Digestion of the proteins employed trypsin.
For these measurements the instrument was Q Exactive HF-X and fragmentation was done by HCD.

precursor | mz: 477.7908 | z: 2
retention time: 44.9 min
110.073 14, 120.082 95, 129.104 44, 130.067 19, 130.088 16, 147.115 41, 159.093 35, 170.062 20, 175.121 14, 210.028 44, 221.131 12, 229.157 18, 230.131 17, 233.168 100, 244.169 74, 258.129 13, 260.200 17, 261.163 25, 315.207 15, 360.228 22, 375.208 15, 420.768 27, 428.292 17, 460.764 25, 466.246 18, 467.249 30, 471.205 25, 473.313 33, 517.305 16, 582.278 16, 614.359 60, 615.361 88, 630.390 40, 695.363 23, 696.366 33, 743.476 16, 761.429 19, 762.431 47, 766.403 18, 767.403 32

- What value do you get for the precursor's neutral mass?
  Multiplying (m/z − 1.00728) by 2 gives a neutral mass of 953.567 Da.

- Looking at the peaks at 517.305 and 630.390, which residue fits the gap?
  Difference 113.085, in line with leucine or isoleucine (L/I) (residue mass 113.084).

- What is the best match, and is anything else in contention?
  NPLLQEIK [0.99]

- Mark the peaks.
  129.104 [y1-H2O] | 130.088 [y1-NH3] | 147.115 [y1] | 260.200 [y2] | 420.768 [y7++] | 517.305 [y4] | 630.390 [y5] | 743.476 [y6]

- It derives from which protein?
  BglG family transcription antiterminator (KII88_03075, A0AB35FYU0, Leuconostoc gelidum), residues 346 to 353 (shared; other genes: 1).

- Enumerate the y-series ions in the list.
  y1, y2, y4, y5, y6 and y7.

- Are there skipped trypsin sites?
  None present.